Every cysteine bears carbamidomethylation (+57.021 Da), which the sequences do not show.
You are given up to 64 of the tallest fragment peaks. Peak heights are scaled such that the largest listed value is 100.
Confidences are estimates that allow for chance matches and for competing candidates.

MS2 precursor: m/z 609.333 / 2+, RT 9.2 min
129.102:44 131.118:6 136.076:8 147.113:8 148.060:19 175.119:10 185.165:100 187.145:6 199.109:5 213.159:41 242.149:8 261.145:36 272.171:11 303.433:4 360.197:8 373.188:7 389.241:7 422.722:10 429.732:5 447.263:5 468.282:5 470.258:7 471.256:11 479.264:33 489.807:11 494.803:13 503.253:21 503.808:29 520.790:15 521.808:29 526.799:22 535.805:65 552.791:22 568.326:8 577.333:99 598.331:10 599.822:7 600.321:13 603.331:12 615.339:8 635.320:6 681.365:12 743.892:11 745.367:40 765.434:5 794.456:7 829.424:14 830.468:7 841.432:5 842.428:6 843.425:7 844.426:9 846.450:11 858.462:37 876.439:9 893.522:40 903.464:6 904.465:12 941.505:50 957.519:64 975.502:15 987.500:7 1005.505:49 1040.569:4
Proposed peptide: LVM[+15.9949]SRPEKIE (very high)
Chemical formula: C52H92N14O17S
Bonds covered: 7 of 9
Precursor neutral mass: 1216.651 Da
Residues whose order the peaks leave open: S4-R5, P6-E7
Annotated peaks:
148.06: y1+
185.17: a2+
213.16: b2+
261.15: y2+
360.20: b3+
389.24: y3+
429.73: y7++
468.28: int. PEKI
470.26: b8-H2O++
471.26: y8-CH4SO++
479.26: b8++
503.25: y8++
520.79: y9-CH4SO++
526.80: b9-H2O++
535.81: b9++
552.79: y9++
577.33: p-CH4SO++
600.32: p-H2O++
603.33: b5+
615.34: y5+
829.42: b7+
841.43: y7-NH3+
842.43: y7-NH3+ M+1
858.46: y7+
893.52: b8-CH4SO+
941.51: y8-CH4SO+
957.52: b8+
987.50: y8-H2O+
1005.51: y8+
1040.57: y9-CH4SO+

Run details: Cleavage enzyme: trypsin. The peptide ions were fragmented by HCD.